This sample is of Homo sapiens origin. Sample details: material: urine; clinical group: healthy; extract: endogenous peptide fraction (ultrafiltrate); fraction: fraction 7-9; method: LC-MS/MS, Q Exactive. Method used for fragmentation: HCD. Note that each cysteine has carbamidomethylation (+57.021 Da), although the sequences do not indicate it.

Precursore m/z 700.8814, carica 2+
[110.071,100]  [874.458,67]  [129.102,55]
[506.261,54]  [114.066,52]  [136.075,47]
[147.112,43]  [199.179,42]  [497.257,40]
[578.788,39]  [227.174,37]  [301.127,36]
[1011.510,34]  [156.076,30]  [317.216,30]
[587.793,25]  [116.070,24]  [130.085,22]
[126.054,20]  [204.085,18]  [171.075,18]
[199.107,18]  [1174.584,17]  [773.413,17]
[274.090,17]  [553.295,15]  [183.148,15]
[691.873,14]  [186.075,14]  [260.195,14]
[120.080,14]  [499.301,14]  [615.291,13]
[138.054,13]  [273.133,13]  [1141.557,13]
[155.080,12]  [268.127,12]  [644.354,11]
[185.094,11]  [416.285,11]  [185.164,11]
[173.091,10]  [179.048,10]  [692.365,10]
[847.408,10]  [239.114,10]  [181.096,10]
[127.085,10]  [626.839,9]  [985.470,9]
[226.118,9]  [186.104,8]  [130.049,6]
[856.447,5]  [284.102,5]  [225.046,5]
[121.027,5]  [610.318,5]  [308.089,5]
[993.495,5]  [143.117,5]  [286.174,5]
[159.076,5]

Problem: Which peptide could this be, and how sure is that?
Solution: LLYHTENNVGLK 99%

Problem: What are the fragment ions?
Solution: [(110.071, "immonium H"), (129.102, "y1-H2O"), (130.085, "y1-NH3"), (136.075, "immonium Y"), (147.112, "y1"), (199.179, "a2"), (227.174, "b2"), (239.114, "internal HT"), (260.195, "y2"), (273.133, "internal YH-CO"), (301.127, "internal YH"), (317.216, "y3"), (416.285, "y4"), (497.257, "y9-H2O²⁺"), (506.261, "y9²⁺"), (578.788, "y10-H2O²⁺"), (587.793, "y10²⁺"), (691.873, "p-H2O²⁺"), (692.365, "p-NH3²⁺"), (773.413, "y7"), (856.447, "y8-H2O"), (874.458, "y8"), (985.470, "b8"), (1011.510, "y9"), (1141.557, "b10"), (1174.584, "y10")]

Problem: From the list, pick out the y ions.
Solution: y1, y2, y3, y4, y7, y8, y9 and y10.

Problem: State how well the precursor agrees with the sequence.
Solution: Error +1.6 ppm vs. calculated m/z 700.8803.

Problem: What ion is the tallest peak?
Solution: m/z 110.071 corresponds to immonium H, i.e. the immonium ion of histidine.